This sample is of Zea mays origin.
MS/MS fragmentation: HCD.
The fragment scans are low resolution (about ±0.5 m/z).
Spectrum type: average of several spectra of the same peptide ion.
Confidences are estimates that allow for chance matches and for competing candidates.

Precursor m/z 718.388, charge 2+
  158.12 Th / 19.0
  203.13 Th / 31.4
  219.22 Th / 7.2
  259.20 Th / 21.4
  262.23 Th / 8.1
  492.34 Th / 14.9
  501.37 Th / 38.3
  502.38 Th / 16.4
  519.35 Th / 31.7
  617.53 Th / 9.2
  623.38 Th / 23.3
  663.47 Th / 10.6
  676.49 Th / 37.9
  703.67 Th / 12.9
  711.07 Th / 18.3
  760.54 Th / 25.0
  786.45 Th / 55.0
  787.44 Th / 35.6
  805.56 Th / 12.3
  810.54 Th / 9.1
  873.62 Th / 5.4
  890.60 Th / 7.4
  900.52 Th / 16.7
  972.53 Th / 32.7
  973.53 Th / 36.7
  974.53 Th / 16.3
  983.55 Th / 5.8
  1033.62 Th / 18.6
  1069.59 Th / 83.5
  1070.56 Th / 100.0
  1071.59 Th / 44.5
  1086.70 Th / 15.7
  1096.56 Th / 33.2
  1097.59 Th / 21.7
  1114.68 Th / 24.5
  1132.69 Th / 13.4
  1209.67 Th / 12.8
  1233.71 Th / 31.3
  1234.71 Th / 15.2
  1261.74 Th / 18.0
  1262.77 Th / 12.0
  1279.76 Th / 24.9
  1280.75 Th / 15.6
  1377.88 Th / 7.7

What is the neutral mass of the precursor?
1434.761 Da; that is (m/z − 1.00728) times 2.

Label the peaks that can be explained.
158.12,y1-NH3
501.37,b4-NH3 or y4-NH3
676.49,y6
760.54,b6
805.56,y7
890.60,a8
900.52,b8-H2O
1033.62,y9
1086.70,a10
1096.56,b10-H2O
1114.68,b10
1132.69,y10
1261.74,b11
1262.77,b11 iso1
1279.76,y11
1280.75,y11 iso1

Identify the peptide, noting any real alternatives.
1. RFVDLEASPVFR, high

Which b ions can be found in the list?
b6, b10 and b11.

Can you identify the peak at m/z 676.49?
Identity of m/z 676.49: y6 - the last 6 residues (ASPVFR), charge 1+.